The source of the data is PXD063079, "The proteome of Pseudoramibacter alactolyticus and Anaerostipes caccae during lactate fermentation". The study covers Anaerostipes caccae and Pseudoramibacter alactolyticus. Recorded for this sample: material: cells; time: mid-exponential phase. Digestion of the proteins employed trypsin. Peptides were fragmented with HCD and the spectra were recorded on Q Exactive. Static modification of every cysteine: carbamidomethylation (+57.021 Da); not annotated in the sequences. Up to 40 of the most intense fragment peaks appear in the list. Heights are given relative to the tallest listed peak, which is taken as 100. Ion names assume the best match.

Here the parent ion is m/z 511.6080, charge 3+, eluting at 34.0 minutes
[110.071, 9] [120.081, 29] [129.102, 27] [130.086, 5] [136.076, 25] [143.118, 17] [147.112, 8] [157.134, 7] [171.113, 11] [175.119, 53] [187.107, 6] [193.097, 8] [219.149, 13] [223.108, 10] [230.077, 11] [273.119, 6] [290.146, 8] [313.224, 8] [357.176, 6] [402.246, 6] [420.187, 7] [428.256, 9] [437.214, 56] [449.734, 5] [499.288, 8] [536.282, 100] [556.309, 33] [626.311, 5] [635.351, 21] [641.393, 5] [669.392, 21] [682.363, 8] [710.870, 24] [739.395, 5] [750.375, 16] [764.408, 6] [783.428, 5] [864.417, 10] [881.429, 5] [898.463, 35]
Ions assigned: 175.119: y1; 290.146: y2; 437.214: y3; 536.282: y4; 635.351: y5; 750.375: y6; 864.417: y7; 313.224: b3; 499.288: b5; 556.309: b6; 669.392: b7; 783.428: b8; 898.463: b9; 449.734: b9(2+); 273.119: y2-NH3; 420.187: y3-NH3; 881.429: b9-NH3; 143.118: int. GI-CO; 171.113: int. GI; 230.077: int. ND; 357.176: int. LDAG; 120.081: imm. F
Candidate: KALDAGINDVVFDR 99%
Modified residues: none | Formula: C67H109N19O22 | Theoretical neutral mass: 1531.7995 Da | Precursor mass error: +1.8 ppm | Matched intensity: 71% | Bond coverage: 10 of 13 | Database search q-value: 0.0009 | Precursor neutral mass: 1531.802 Da | Stretches of unproven order: K1-L3, D4-A5